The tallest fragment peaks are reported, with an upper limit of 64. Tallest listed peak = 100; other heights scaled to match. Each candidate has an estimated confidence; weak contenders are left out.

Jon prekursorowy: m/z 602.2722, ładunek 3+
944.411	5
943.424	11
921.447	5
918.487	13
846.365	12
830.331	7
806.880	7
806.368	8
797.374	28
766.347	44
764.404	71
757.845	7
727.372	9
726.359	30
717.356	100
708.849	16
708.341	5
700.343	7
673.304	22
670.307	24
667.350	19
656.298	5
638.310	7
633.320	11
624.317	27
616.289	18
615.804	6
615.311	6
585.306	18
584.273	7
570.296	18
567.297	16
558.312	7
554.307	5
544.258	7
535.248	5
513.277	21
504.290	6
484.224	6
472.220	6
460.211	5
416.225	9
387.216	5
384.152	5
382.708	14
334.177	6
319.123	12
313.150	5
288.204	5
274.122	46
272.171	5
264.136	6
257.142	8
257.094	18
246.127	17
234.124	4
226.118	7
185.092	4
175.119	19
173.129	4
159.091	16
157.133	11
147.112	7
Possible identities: {"LC[Carbamidomethyl]WNGSRS[Phospho]PPGPPGSR": "fair", "LC[Carbamidomethyl]WNGS[Phospho]RSPPGPPGSR": "speculative"}
Positional isomers that this scan does not fully resolve.
Protein match: Guanylate cyclase soluble subunit alpha-2 (Gucy1a2, F8VQK3)
Species: Mus musculus
Measured neutral mass: 1803.795 Da
Annotated peaks (top candidate):
944.411	5 ?
943.424	11 b8-H3PO4
921.447	5 ?
918.487	13 ?
846.365	12 y15++
830.331	7 ?
806.880	7 ?
806.368	8 ?
797.374	28 y15-H3PO4++
766.347	44 y14++
764.404	71 y8
757.845	7 ?
727.372	9 ?
726.359	30 ?
717.356	100 y14-H3PO4++
708.849	16 ?
708.341	5 ?
700.343	7 ?
673.304	22 y13++
670.307	24 ?
667.350	19 y7
656.298	5 ?
638.310	7 ?
633.320	11 ?
624.317	27 y13-H3PO4++
616.289	18 y12++
615.804	6 ?
615.311	6 ?
585.306	18 ?
584.273	7 ?
570.296	18 y6
567.297	16 y12-H3PO4++
558.312	7 ?
554.307	5 ?
544.258	7 y10++
535.248	5 y10-H2O++
513.277	21 y5
504.290	6 ?
484.224	6 ?
472.220	6 b8-H3PO4++
460.211	5 ?
416.225	9 y4
387.216	5 ?
384.152	5 ?
382.708	14 y8++
334.177	6 y7++
319.123	12 ?
313.150	5 ?
288.204	5 ?
274.122	46 b2
272.171	5 ?
264.136	6 ?
257.142	8 y5++
257.094	18 ?
246.127	17 a2
234.124	4 ?
226.118	7 ?
185.092	4 ?
175.119	19 y1
173.129	4 ?
159.091	16 immonium W
157.133	11 ?
147.112	7 ?

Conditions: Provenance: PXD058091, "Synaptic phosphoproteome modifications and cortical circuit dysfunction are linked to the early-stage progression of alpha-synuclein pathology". The sample analysed here came from Mus musculus. Conditions of this sample: strain: C57; material: sensorimotor cortex homogenate; treatment: alpha-synuclein preformed fibrils; time: 3 months post-injection; extract: phosphopeptide enrichment (PolyMAC). Enzyme used for proteolysis: trypsin. The peptide ions were fragmented by HCD; the mass spectrometer was Orbitrap Fusion Lumos.